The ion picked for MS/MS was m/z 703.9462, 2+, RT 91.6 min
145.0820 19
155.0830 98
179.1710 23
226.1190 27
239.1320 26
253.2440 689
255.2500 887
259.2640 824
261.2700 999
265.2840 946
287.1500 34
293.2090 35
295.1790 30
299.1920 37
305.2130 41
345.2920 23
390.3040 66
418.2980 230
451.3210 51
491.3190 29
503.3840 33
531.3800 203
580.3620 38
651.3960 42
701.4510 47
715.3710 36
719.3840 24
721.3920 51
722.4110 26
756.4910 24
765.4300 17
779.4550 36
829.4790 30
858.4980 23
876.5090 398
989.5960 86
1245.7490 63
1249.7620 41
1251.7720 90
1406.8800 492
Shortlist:
1. [TMTpro]-IIPGAAEK[TMTpro] (confidence 0.99)
PTMs: a TMTpro tag on the N-terminus and a TMTpro tag on K8
Mass error: -0.8 ppm
Taxon: Cricetulus griseus
Precursor neutral mass: 1405.878 Da
Order not fixed by the main ion series: G4-A5
Fragment matches: 305.2130 tag ion | 390.3040 a1 | 418.2980 b1 | 451.3210 y1 | 503.3840 a2 | 531.3800 b2 | 580.3620 y2 | 651.3960 y3 | 756.4910 b5 | 779.4550 y5 | 858.4980 y6-H2O | 876.5090 y6 | 989.5960 y7 | 1406.8800 parent

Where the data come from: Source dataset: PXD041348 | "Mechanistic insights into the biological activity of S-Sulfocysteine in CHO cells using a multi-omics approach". The sample was sourced from Cricetulus griseus. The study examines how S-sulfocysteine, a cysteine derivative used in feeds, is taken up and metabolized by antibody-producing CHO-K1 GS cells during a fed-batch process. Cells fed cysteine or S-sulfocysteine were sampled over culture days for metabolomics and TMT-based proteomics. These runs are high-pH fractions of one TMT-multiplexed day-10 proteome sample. Sample details: run type: fraction series; strain: CHO-K1 GS; material: cells; extract: tryptic peptides, high pH reversed-phase fraction; fraction: fraction 3. Proteins were cut into peptides with trypsin. The peptides were measured on timsTOF Pro.